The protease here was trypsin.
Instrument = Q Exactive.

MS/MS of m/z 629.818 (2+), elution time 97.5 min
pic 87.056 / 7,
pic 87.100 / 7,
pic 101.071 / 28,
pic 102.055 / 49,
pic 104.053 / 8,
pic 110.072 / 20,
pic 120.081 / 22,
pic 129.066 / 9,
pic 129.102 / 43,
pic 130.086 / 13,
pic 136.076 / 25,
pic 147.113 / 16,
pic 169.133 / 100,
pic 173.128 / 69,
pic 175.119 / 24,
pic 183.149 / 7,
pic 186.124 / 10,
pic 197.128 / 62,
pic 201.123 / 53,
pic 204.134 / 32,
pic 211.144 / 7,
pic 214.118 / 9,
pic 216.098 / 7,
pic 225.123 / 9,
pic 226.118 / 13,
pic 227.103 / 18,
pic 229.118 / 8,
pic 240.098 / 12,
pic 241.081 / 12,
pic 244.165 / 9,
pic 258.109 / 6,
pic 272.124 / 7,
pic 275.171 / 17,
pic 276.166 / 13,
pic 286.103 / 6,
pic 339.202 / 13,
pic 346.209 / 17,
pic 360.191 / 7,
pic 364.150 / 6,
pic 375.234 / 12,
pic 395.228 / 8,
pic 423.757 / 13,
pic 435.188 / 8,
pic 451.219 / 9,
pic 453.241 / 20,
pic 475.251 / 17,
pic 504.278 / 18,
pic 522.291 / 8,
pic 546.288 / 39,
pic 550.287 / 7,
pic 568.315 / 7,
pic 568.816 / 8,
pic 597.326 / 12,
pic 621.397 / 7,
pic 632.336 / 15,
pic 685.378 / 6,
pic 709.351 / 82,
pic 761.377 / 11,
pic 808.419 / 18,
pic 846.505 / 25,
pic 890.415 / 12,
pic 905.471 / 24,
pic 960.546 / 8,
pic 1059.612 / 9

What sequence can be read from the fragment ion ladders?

The precursor m/z of 629.818 at charge 2+ translates to a neutral mass of 1257.621 Da.

We read the y series from the C-terminus, starting from water plus a proton (19.018):
y1 147.113: +128.095 = K
y2 204.134: +57.021 = G
y3 275.171: +71.037 = A
y4 346.209: +71.038 = A
y5 475.251: +129.042 = E
y6 546.288: +71.037 = A
y7 709.351: +163.063 = Y
y8 808.419: +99.068 = V
y9 905.471: +97.052 = P
From the last y ion up to MH+: 353.16 = a stretch that the mass alone does not identify

b series, read from the N-terminus, starting from a proton (1.007):
b ion 225.123: +224.116 = a stretch that the mass alone does not identify
b ion 451.219: +226.096 = a gap (could be E + P, in either order)
b ion 550.287: +99.068 = V

b 225.123 plus y 905.471 differs from the neutral mass plus two protons by 129.04 = E

These singly charged ions give only part of the sequence: [gap 224.116]EPVYAEAAGK.

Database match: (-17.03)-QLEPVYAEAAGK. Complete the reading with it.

224.116 = (-17.03)-QL (calculated 224.116)
The peptide's calculated mass is 1257.624 Da.

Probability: 99%
Peak assignments:
m/z 101.07: imm(Q)
m/z 102.06: imm(E)
m/z 129.10: y1-H2O
m/z 130.09: y1-NH3
m/z 136.08: imm(Y)
m/z 147.11: y1
m/z 186.12: y2-H2O
m/z 197.13: a2
m/z 204.13: y2
m/z 225.12: b2
m/z 272.12: int. AEA
m/z 275.17: y3
m/z 346.21: y4
m/z 360.19: int. PVY
m/z 364.15: int. YAE
m/z 435.19: int. YAEA
m/z 451.22: b4
m/z 453.24: y9++
m/z 475.25: y5
m/z 522.29: a5
m/z 546.29: y6
m/z 550.29: b5
m/z 709.35: y7
m/z 808.42: y8
m/z 905.47: y9
Further peaks fit a co-eluting peptide: SIVNPQLITFK (2+), giving b2 201.12, y3 395.23, y5 621.40, y7 846.51, y8 960.55, y9 1059.61